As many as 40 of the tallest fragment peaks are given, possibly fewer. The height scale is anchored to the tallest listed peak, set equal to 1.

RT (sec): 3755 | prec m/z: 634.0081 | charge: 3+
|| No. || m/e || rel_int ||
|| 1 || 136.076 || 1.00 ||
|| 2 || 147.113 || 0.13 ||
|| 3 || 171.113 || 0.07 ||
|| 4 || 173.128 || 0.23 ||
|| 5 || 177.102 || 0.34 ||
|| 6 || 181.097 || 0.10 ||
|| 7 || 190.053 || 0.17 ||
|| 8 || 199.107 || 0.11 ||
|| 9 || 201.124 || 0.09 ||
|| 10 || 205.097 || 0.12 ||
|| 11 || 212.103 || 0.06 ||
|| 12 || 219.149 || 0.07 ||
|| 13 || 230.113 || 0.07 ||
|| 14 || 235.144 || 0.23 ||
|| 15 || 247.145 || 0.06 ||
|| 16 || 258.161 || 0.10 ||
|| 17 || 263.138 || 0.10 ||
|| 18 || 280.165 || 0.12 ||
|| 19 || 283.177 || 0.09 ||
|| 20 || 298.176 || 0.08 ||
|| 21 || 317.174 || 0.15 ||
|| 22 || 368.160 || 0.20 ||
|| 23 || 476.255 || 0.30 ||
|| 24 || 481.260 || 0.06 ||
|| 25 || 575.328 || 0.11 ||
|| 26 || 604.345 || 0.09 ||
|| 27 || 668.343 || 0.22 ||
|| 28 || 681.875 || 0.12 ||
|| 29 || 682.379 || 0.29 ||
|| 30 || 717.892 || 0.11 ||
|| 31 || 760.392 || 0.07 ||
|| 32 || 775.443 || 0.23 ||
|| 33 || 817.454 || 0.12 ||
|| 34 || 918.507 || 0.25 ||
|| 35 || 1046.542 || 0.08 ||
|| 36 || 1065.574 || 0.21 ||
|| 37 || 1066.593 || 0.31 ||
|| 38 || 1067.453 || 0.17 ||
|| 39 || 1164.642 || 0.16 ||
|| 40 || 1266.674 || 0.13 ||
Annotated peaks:
m/z 136.08: immonium Y
m/z 147.11: y1
m/z 171.11: internal-VA
m/z 173.13: internal-TV-CO
m/z 177.10: a2
m/z 181.10: y3-H2O^2+
m/z 199.11: internal-PT
m/z 201.12: internal-TV
m/z 205.10: b2
m/z 219.15: internal-VF-CO
m/z 235.14: internal-YV-CO
m/z 247.15: internal-VF
m/z 263.14: internal-YV
m/z 280.17: internal-PTV-H2O
m/z 298.18: internal-PTV
m/z 368.16: b3
m/z 476.26: y4
m/z 604.35: y5
m/z 681.88: y12^2+
m/z 817.45: y7
m/z 918.51: y8
m/z 1065.57: y9
m/z 1164.64: y10
Candidate sequences:
1. GFYVAPTVFTNVKPTMK (0.99)
PTMs: none; Formula: C90H138N20O23S; Calculated monoisotopic mass: 1898.9964 Da; Precursor mass error: +3.2 ppm; Matched intensity: 64%; Cleavages seen: 10 of 16; Source protein: aldehyde dehydrogenase (NAD(+)) (SMACR_06449, A0A8S8ZH80)

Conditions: The origin of the sample is Sordaria macrospora. The sample: strain: R19027 (wild type); genotype: wild type; genome: PRJNA391581; material: mycelium; time: 7 days; medium: BMM liquid medium; method: trypsin digestion, pH 8. Digested with trypsin.